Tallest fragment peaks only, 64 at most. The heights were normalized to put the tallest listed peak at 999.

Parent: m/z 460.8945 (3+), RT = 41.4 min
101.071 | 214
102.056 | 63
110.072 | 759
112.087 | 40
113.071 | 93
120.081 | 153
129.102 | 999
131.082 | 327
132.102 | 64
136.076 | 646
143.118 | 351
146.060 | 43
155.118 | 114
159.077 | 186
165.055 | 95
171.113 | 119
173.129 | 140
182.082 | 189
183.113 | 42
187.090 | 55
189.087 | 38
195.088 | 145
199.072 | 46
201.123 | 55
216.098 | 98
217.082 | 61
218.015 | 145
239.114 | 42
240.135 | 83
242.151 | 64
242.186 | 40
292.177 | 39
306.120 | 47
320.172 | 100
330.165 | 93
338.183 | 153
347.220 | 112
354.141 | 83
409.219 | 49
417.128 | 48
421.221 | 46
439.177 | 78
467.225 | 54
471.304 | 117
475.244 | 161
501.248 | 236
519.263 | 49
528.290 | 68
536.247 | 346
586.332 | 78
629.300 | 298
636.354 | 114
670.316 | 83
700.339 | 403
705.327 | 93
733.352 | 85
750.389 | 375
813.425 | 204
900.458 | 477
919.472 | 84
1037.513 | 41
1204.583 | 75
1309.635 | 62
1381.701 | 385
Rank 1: ASQGHSLAQYRY
Confidence: 0.99
Monoisotopic mass: 1379.6582 Da
Source protein: DAP3-binding cell death enhancer 1 (DELE1, Q14154)
Order not shown by the fragments: Q3-G4
Marked peaks:
m/z 110.072: Imm-H
m/z 136.076: Imm-Y
m/z 900.458: y(7)
m/z 700.339: y(5)
m/z 131.082: a(2)
m/z 629.300: y(4)
m/z 501.248: y(3)
m/z 101.071: Imm-Q
m/z 813.425: y(6)
m/z 182.082: y(1)
m/z 159.077: b(2)
m/z 338.183: y(2)
m/z 195.088: int. GH
m/z 173.129: int. SL-28
m/z 320.172: y(2)-18
m/z 216.098: int. SQ
m/z 1204.583: y(10)-18
m/z 1309.635: y(11)
m/z 201.123: int. SL
m/z 519.263: y(8)^2+
m/z 409.219: int. HSLA
m/z 183.113: int. SL-18
m/z 1037.513: y(8)
m/z 112.087: Imm-R-17

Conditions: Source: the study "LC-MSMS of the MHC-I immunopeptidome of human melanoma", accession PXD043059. Taxonomy: Homo sapiens. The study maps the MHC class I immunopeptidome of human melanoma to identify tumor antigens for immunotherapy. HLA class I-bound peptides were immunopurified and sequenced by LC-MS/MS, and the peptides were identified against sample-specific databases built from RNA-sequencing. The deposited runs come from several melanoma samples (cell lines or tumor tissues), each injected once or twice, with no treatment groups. Proteolytic digestion was not part of the sample preparation. The data come from orbitrap.